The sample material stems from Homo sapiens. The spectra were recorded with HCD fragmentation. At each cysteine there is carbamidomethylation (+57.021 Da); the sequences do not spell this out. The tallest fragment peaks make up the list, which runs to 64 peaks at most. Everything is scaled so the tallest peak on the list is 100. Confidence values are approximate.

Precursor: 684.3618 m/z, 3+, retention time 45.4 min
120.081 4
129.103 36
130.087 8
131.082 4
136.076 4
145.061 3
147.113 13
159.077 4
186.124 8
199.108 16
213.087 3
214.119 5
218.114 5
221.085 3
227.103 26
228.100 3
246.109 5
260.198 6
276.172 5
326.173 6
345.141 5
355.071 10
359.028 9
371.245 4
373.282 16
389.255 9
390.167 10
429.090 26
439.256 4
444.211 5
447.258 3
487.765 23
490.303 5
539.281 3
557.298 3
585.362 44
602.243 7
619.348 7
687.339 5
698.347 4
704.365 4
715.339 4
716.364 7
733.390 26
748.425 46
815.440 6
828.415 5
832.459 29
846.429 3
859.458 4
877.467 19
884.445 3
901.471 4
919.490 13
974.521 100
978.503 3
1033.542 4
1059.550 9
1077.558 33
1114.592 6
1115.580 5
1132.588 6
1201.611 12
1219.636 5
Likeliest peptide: KFLTENVSGTPEYPDLLK
Confidence in the match: 0.99
Modifications: none | Chemical formula: C94H147N21O30 | Matched intensity: 84% | Bond coverage: 14 of 17 | Neutral mass: 2050.064 Da | Order taken from the database: K1-F2, G9-T10, P14-D15
Fragment annotation:
y1+ 147.113
y2+ 260.198
y3+ 373.282
y5+ 585.362
y6+ 748.425
y7+ 877.467
y8+ 974.521
y8++ 487.765
y10+ 1132.588
b2+ 276.172
b3+ 389.255
b4+ 490.303
b5+ 619.348
b6+ 733.390
b7+ 832.459
b8+ 919.490
b10+ 1077.558
b10++ 539.281
y1-H2O+ 129.103
y1-NH3+ 130.087
y7-H2O+ 859.458
y11-H2O+ 1201.611
b3-H2O+ 371.245
b3-H2O++ 186.124
b6-NH3+ 716.364
b8-H2O+ 901.471
b10-H2O+ 1059.550
GT-CO internal 131.082
SG internal 145.061
GT internal 159.077
TP internal 199.108
PD internal 213.087
NV internal 214.119
PE internal 227.103
SGT-H2O internal 228.100
SGT internal 246.109
PDL internal 326.173
TEN internal 345.141
PEY internal 390.167
PDLL internal 439.256
TENV internal 444.211
PEYPD internal 602.243
immonium F 120.081
immonium Y 136.076